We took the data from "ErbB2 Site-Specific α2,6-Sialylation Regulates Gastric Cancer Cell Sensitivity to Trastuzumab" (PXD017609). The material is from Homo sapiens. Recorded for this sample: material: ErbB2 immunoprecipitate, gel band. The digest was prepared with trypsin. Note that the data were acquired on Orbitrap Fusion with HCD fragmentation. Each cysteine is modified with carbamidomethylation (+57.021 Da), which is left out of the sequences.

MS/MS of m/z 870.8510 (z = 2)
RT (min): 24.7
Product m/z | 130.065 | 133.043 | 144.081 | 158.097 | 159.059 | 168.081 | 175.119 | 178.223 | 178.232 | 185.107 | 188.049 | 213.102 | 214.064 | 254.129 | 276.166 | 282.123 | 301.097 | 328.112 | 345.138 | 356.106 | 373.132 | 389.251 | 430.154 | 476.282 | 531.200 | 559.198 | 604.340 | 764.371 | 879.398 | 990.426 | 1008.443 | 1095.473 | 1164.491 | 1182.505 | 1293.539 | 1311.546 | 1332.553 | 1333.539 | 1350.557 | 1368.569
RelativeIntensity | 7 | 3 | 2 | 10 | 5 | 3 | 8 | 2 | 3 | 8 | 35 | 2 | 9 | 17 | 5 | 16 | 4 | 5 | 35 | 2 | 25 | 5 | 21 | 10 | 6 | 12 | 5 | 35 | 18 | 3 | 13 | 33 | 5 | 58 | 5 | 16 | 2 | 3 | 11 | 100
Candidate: [+26.0157]-CWGESSEDCQSLTR, probability 0.80
Measured neutral mass: 1739.687 Da
Peak annotations: 133.043 immonium C(cam) | 159.059 a1 | 175.119 y1 | 276.166 y2 | 345.138 a2 | 373.132 b2 | 389.251 y3 | 430.154 b3 | 476.282 y4 | 531.200 a4 | 559.198 b4 | 604.340 y5 | 764.371 y6 | 879.398 y7 | 990.426 y8-H2O | 1008.443 y8 | 1095.473 y9 | 1164.491 y10-H2O | 1182.505 y10 | 1293.539 y11-H2O | 1311.546 y11 | 1350.557 y12-H2O | 1368.569 y12